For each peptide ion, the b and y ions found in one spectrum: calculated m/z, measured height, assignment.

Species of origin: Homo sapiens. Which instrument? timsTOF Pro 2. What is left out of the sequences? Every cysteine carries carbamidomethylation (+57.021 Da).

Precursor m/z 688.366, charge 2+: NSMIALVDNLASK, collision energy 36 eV
333.123 : 999 <b_3>
418.266 : 121 <y_4>
446.207 : 293 <b_4>
517.244 : 545 <b_5>
532.309 : 394 <y_5>
630.328 : 101 <b_6>
647.336 : 303 <y_6>
746.404 : 646 <y_7>
859.488 : 686 <y_8>
930.525 : 212 <y_9>
1043.609 : 212 <y_10>
1174.650 : 404 <y_11>

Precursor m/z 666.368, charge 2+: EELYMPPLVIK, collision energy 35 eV
259.092 : 244 <b_2>
359.265 : 61 <y_3>
372.177 : 292 <b_3>
569.402 : 311 <y_5>
666.280 : 67 <b_5>
666.455 : 999 <y_6>
797.495 : 573 <y_7>
960.559 : 244 <y_8>
1073.643 : 323 <y_9>

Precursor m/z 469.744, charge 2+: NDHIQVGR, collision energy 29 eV
367.136 : 999 <b_3>
459.267 : 357 <y_4>
480.220 : 880 <b_4>
572.352 : 571 <y_5>
608.279 : 238 <b_5>
709.410 : 571 <y_6>

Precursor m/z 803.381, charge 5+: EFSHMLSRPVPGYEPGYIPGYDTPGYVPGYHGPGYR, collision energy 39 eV
343.672 : 569 <y_6²⁺>
425.204 : 709 <y_7²⁺>
492.257 : 120 <y_4>
501.209 : 649 <b_4>
502.241 : 999 <y_9²⁺>
549.278 : 529 <y_5>
551.775 : 100 <y_10²⁺>
592.798 : 110 <b_10²⁺>
632.250 : 120 <b_5>
661.817 : 290 <y_12²⁺>
669.835 : 110 <b_12²⁺>
686.337 : 330 <y_6>
710.344 : 300 <y_13²⁺>
745.334 : 519 <b_6>
751.366 : 110 <b_13²⁺>
760.868 : 519 <y_14²⁺>
815.888 : 370 <b_14²⁺>
818.381 : 230 <y_15²⁺>
849.400 : 100 <y_7>
892.925 : 919 <b_16²⁺>
906.422 : 579 <y_8>
928.424 : 120 <y_17²⁺>
974.457 : 709 <b_17²⁺>
976.950 : 500 <y_18²⁺>
988.467 : 170 <b_8>
1003.474 : 819 <y_9>
1030.999 : 490 <b_18²⁺>
1085.520 : 460 <b_9>
1102.543 : 120 <y_10>
1184.588 : 110 <b_10>
1256.582 : 180 <y_23²⁺>
1265.606 : 100 <y_11>
1322.628 : 100 <y_12>
1338.662 : 130 <b_12>
1419.680 : 120 <y_13>
1520.728 : 110 <y_14>
1630.768 : 110 <b_14>
1634.778 : 340 <y_30²⁺>
1635.755 : 230 <y_15>

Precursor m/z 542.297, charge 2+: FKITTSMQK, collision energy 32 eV
275.171 : 815 <y_2>
276.171 : 400 <b_2>
389.255 : 815 <b_3>
406.212 : 845 <y_3>
493.244 : 369 <y_4>
594.292 : 369 <y_5>
695.339 : 815 <y_6>
808.423 : 999 <y_7>
809.423 : 461 <b_7>

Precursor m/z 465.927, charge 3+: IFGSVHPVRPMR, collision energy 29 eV
378.221 : 379 <y_6²⁺>
403.212 : 431 <y_3>
446.750 : 999 <y_7²⁺>
497.285 : 255 <b_9²⁺>
539.801 : 536 <y_9²⁺>
545.811 : 170 <b_10²⁺>
559.313 : 65 <y_4>
568.311 : 699 <y_10²⁺>
641.341 : 157 <b_6>
641.846 : 424 <y_11²⁺>
658.382 : 65 <y_5>
738.393 : 797 <b_7>
755.435 : 209 <y_6>

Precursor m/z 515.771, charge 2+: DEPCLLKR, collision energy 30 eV
416.298 : 867 <y_3>
502.160 : 461 <b_4>
529.382 : 867 <y_4>
689.413 : 999 <y_5>
728.328 : 220 <b_6>
786.465 : 801 <y_6>

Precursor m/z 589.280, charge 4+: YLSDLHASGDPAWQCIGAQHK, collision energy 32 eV
277.155 : 180 <b_2>
284.172 : 344 <y_2>
327.190 : 262 <y_6²⁺>
407.205 : 254 <y_7²⁺>
412.230 : 188 <y_3>
471.235 : 483 <y_8²⁺>
479.214 : 188 <b_4>
483.267 : 426 <y_4>
530.241 : 197 <b_10²⁺>
540.289 : 500 <y_5>
564.274 : 344 <y_9²⁺>
578.767 : 377 <b_11²⁺>
648.319 : 999 <y_11²⁺>
653.373 : 172 <y_6>
729.357 : 352 <b_6>
771.355 : 360 <b_14²⁺>
800.394 : 82 <b_7>
813.404 : 483 <y_7>
881.908 : 287 <y_16²⁺>
938.450 : 90 <y_17²⁺>
941.462 : 205 <y_8>
1059.474 : 500 <b_10>
1127.542 : 82 <y_9>
1227.564 : 213 <b_12>

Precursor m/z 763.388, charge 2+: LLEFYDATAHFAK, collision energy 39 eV
227.175 : 291 <b_2>
356.218 : 493 <b_3>
365.218 : 708 <y_3>
502.277 : 354 <y_4>
503.286 : 190 <b_4>
573.314 : 569 <y_5>
666.350 : 468 <b_5>
674.362 : 911 <y_6>
745.399 : 316 <y_7>
852.414 : 303 <b_7>
860.426 : 670 <y_8>
953.461 : 139 <b_8>
1023.489 : 379 <y_9>
1024.499 : 354 <b_9>
1170.558 : 999 <y_10>
1299.600 : 417 <y_11>

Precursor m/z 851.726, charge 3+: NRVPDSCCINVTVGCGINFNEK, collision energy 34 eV
276.155 : 169 <y_2>
370.220 : 649 <b_3>
390.198 : 597 <y_3>
467.272 : 227 <b_4>
491.227 : 960 <y_8²⁺>
495.200 : 584 <b_8²⁺>
519.737 : 707 <y_9²⁺>
537.267 : 383 <y_4>
551.742 : 227 <b_9²⁺>
569.271 : 363 <y_10²⁺>
582.299 : 441 <b_5>
608.763 : 947 <b_10²⁺>
619.795 : 480 <y_11²⁺>
651.310 : 506 <y_5>
658.298 : 993 <b_11²⁺>
669.330 : 305 <y_12²⁺>
669.331 : 908 <b_6>
708.822 : 571 <b_12²⁺>
726.351 : 396 <y_13²⁺>
758.356 : 156 <b_13²⁺>
764.394 : 409 <y_6>
786.867 : 169 <b_14²⁺>
821.415 : 551 <y_7>
829.362 : 149 <b_7>
866.882 : 337 <b_15²⁺>
981.446 : 331 <y_8>
989.393 : 156 <b_8>
1038.467 : 999 <y_9>
1082.490 : 84 <b_19²⁺>
1092.480 : 234 <y_19²⁺>
1102.477 : 201 <b_9>
1137.536 : 370 <y_10>
1216.520 : 71 <b_10>
1238.583 : 156 <y_11>
1315.588 : 324 <b_11>
1337.652 : 214 <y_12>
1416.636 : 175 <b_12>
1451.695 : 78 <y_13>
1515.704 : 65 <b_13>
1572.726 : 65 <b_14>

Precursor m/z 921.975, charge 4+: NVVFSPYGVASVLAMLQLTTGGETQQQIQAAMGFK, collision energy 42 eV
313.187 : 999 <b_3>
460.255 : 741 <b_4>
482.243 : 467 <y_4>
547.287 : 790 <b_5>
553.280 : 709 <y_5>
624.317 : 177 <y_6>
752.376 : 210 <y_7>
807.404 : 177 <b_7>
865.460 : 435 <y_8>
993.519 : 210 <y_9>
1121.563 : 177 <b_11>